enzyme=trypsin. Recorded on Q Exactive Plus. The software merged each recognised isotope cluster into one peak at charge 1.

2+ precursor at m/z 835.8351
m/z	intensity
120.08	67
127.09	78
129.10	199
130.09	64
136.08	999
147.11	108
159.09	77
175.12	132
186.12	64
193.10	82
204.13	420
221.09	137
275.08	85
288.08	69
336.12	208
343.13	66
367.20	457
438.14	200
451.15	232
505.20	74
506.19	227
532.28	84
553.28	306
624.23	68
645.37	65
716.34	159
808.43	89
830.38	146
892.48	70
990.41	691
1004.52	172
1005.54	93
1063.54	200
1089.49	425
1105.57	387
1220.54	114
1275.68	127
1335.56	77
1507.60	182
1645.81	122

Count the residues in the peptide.
Residue count: 13.

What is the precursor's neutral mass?
Neutral mass: 1669.656 Da; formula: (m/z − 1.00728) × 2.

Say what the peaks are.
| m/z | ion |
|---|---|
| 129.10 | y(1)-H2O |
| 130.09 | y(1)-NH3 |
| 136.08 | Imm-Y |
| 147.11 | y(1) |
| 159.09 | Imm-W |
| 186.12 | y(2)-H2O |
| 193.10 | a(2) |
| 204.13 | y(2) |
| 221.09 | b(2) |
| 275.08 | int(C(+57.02)N) |
| 288.08 | int(GDD) |
| 336.12 | b(3) |
| 367.20 | y(3) |
| 438.14 | int(C(+57.02)NY) |
| 451.15 | b(4) |
| 553.28 | y(4) |
| 624.23 | int(C(+57.02)NYW) |
| 716.34 | y(5) |
| 830.38 | y(6) |
| 990.41 | y(7) |
| 1089.49 | y(8) |
| 1220.54 | y(9) |
| 1335.56 | y(10) |
| 1507.60 | y(12) |

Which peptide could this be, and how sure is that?
YGDDMVC(+57.02)NYWYGK
Confidence: very strong, 99%
Other contenders: none

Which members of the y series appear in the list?
y1, y2, y3, y4, y5, y6, y7, y8, y9, y10 and y12.

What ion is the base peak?
m/z 136.08 = Imm-Y; the immonium ion of tyrosine.

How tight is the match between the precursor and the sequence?
Compared with the calculated m/z (835.8343), the error amounts to +0.9 ppm.

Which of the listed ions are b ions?
b2, b3 and b4.